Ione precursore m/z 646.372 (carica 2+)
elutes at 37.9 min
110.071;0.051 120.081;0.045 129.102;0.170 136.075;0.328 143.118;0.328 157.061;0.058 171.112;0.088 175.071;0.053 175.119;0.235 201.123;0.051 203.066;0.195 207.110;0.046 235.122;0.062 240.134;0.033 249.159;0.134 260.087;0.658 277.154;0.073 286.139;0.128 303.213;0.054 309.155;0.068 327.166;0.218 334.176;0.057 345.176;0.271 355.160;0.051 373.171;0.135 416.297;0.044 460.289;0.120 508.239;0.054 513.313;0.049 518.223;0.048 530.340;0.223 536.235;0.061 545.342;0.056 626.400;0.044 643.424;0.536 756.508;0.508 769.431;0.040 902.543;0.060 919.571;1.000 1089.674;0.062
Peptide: SDGIYIINLKR (0.99)
Modified residues: none | Formula: C58H98N16O17 | Explained intensity: 87% | Bond coverage: 9 of 10 | Precursor neutral mass: 1290.729 Da | Stretches of unproven order: S1-D2
Fragment matches: 136.075 is Imm-Y, 143.118 is internal GI-CO, 171.112 is internal GI, 175.071 is a2, 175.119 is y1, 203.066 is b2, 249.159 is internal IY-CO, 260.087 is b3, 277.154 is internal IY, 286.139 is internal DGI, 303.213 is y2, 334.176 is internal GIY, 345.176 is a4, 355.160 is b4-H2O, 373.171 is b4, 416.297 is y3, 460.289 is y7++, 508.239 is a5, 513.313 is y4-NH3, 518.223 is b5-H2O, 530.340 is y4, 536.235 is b5, 545.342 is y9++, 626.400 is y5-NH3, 643.424 is y5, 756.508 is y6, 902.543 is y7-NH3, 919.571 is y7, 1089.674 is y9

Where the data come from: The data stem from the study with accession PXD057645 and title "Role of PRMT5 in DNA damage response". Organism: Homo sapiens. Experimental condition: treatment: untreated. The protease here was trypsin. These are HCD spectra acquired on Orbitrap Exploris 240.